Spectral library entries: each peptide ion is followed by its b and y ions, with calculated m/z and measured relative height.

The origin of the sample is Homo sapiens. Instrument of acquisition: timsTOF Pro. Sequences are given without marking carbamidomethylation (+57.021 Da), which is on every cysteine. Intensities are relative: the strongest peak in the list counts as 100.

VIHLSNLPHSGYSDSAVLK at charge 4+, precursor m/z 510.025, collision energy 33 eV
359.265 (100) [y3]
760.878 (95) [b14 2+]
659.849 (78) [b12 2+]
632.361 (73) [y6]
517.334 (68) [y5]
350.219 (65) [b3]
664.378 (57) [b6]
430.302 (45) [y4]

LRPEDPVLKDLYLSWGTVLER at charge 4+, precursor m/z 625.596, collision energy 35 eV
674.383 (100) [y6]
617.362 (55) [y5]
720.398 (53) [b12 2+]
582.325 (48) [b10 2+]
611.315 (46) [b5]
496.288 (45) [b4]
638.867 (45) [b11 2+]
860.462 (42) [y7]
807.436 (41) [b7]
708.367 (38) [b6]
304.162 (36) [y2]
516.314 (33) [y4]
920.520 (33) [b8]
947.495 (33) [y8]
1060.579 (31) [y9]
1439.789 (30) [b12]
417.246 (29) [y3]
612.325 (13) [y10 2+]

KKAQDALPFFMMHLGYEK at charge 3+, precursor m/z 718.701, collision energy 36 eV
755.441 (100) [b7]
456.293 (73) [b4]
257.197 (69) [b2]
609.324 (62) [y5]
426.751 (54) [b8 2+]
642.357 (50) [b6]
439.215 (48) [y7 2+]
328.234 (43) [b3]
1155.533 (40) [y9]
877.424 (38) [y7]
1008.464 (38) [y8]
1302.601 (35) [y10]
1399.654 (32) [y11]
746.383 (31) [y6]
496.240 (23) [y4]

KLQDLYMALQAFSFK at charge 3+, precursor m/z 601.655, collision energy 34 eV
598.356 (100) [b5]
381.213 (56) [y3]
599.319 (53) [y5]
528.282 (46) [y4]
727.377 (40) [y6]
761.419 (32) [b6]
911.499 (25) [y8]
892.460 (17) [b7]
840.461 (16) [y7]

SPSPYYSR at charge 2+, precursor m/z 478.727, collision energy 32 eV
425.214 (100) [y3]
685.330 (90) [y5]
588.278 (81) [y4]
772.362 (81) [y6]
869.415 (73) [y7]

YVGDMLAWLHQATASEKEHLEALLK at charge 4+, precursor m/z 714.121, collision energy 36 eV
902.981 (100) [y16 2+]
1052.563 (70) [y18 2+]
684.380 (66) [y12 2+]
1088.081 (65) [y19 2+]
648.862 (62) [y11 2+]
952.546 (50) [y8]
959.523 (50) [y17 2+]
540.824 (46) [y9 2+]
1210.144 (43) [y21 2+]
566.228 (40) [b5]
686.445 (40) [y6]
444.318 (38) [y4]
750.349 (31) [b7]
573.361 (29) [y5]
770.422 (23) [y14 2+]

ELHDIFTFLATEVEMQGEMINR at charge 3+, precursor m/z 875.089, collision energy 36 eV
719.350 (100) [y6]
289.162 (95) [y2]
823.409 (84) [b14 2+]
1187.609 (78) [b10]
758.888 (77) [b13 2+]
608.304 (70) [b5]
558.790 (69) [b9 2+]
718.829 (67) [y12 2+]
1003.488 (64) [b8]
847.409 (63) [y7]
888.929 (63) [b15 2+]
1107.492 (63) [y9]
424.208 (61) [y7 2+]
662.329 (59) [y5]
754.348 (59) [y13 2+]
978.450 (55) [y8]
1045.991 (54) [b18 2+]
495.220 (53) [b4]
1436.651 (53) [y12]
502.248 (52) [b8 2+]
402.246 (49) [y3]
856.420 (47) [b7]
709.354 (45) [b12 2+]
1116.572 (36) [b9]
594.308 (29) [b10 2+]
952.959 (29) [b16 2+]
533.286 (26) [y4]
644.832 (24) [b11 2+]
755.372 (14) [b6]
1206.561 (13) [y10]

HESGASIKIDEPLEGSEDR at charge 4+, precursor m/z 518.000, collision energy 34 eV
692.285 (100) [y6]
569.231 (65) [b6]
462.251 (64) [b9 2+]
563.242 (63) [y5]
419.188 (61) [y3]
482.199 (59) [b5]
267.109 (51) [b2]
290.146 (50) [y2]
285.119 (48) [b6 2+]
584.286 (42) [b11 2+]
682.315 (41) [b7]
411.162 (40) [b4]
506.221 (35) [y4]
354.141 (30) [b3]
805.369 (30) [y7]
923.495 (29) [b9]
810.410 (29) [b8]
519.764 (27) [b10 2+]

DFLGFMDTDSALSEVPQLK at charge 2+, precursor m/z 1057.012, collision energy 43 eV
485.308 (100) [y4]
580.277 (45) [b5]
1042.419 (41) [b9]
800.451 (40) [y7]
1071.604 (37) [y10]
388.255 (33) [y3]
711.317 (29) [b6]
1129.451 (29) [b10]
1186.631 (28) [y11]
913.535 (26) [y8]
713.419 (25) [y6]
1402.706 (17) [y13]
584.377 (17) [y5]
1287.679 (16) [y12]

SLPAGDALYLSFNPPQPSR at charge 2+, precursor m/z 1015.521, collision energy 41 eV
681.368 (100) [y6]
359.204 (89) [y3]
584.315 (85) [y5]
888.446 (77) [b9]
1142.595 (70) [y10]
1349.674 (66) [b13]
942.479 (63) [y8]
1029.511 (60) [y9]
725.383 (50) [b8]
612.299 (48) [b7]
1088.562 (45) [b11]
1418.743 (45) [y12]
1305.659 (44) [y11]
1001.530 (37) [b10]
795.411 (23) [y7]

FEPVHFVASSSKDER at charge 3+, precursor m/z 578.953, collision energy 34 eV
277.118 (100) [b2]
681.344 (72) [y12 2+]
729.870 (71) [y13 2+]
634.315 (60) [y5]
374.171 (60) [b3]
304.162 (55) [y2]
547.283 (49) [y4]
808.380 (49) [y7]
419.188 (48) [y3]
631.810 (45) [y11 2+]
1125.553 (42) [y10]
610.298 (39) [b5]
879.417 (37) [y8]
721.348 (33) [y6]
978.485 (31) [y9]
440.212 (31) [y8 2+]

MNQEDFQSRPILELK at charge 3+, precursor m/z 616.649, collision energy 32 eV
673.377 (100) [y11 2+]
542.330 (79) [y9 2+]
615.864 (71) [y10 2+]
801.928 (71) [y13 2+]
478.300 (64) [y8 2+]
858.949 (51) [y14 2+]
503.192 (45) [b4]
737.899 (45) [y12 2+]
955.594 (34) [y8]
374.149 (33) [b3]
502.324 (33) [y4]
712.460 (32) [y6]
1230.720 (23) [y10]

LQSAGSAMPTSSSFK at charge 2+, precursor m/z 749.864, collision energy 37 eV
242.150 (100) [b2]
555.277 (42) [y5]
329.182 (40) [b3]
1042.487 (33) [y10]
1099.509 (31) [y11]
468.245 (27) [y4]
753.378 (27) [y7]
400.219 (24) [b4]
1170.546 (22) [y12]
746.350 (21) [b8]
1257.578 (19) [y13]

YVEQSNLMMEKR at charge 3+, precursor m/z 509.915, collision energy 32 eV
721.315 (100) [b6]
694.337 (97) [y5]
563.297 (80) [y4]
921.464 (74) [y7]
263.139 (66) [b2]
807.422 (64) [y6]
1008.497 (44) [y8]